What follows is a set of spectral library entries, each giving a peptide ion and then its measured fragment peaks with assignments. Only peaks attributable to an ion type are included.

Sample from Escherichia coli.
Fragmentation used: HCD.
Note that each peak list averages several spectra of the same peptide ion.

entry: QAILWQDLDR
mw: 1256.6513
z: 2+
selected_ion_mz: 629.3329
data:
  - [101.072, 0.242, "a1"]
  - [157.135, 0.138, "AI-CO internal"]
  - [158.093, 0.094, "y1-NH3"]
  - [159.093, 0.405, "imm(W)"]
  - [172.109, 0.343, "a2"]
  - [175.120, 0.776, "y1"]
  - [182.094, 0.649, "b2-H2O"]
  - [183.078, 0.104, "b2-NH3"]
  - [185.130, 0.115, "AI internal"]
  - [200.105, 0.516, "b2"]
  - [272.176, 0.134, "LW-CO internal"]
  - [295.179, 0.285, "b3-H2O"]
  - [296.162, 0.255, "b3-NH3"]
  - [300.172, 0.091, "LW internal"]
  - [313.190, 0.524, "b3"]
  - [403.233, 0.297, "y3"]
  - [408.263, 0.125, "b4-H2O"]
  - [409.250, 0.068, "b4-NH3"]
  - [518.262, 0.228, "y4"]
  - [620.333, 0.161, "prec-H2O(2+)"]
  - [646.320, 0.557, "y5"]
  - [832.401, 1.000, "y6"]
  - [945.485, 0.699, "y7"]
  - [1058.573, 0.389, "y8"]
Chance of being right: 0.99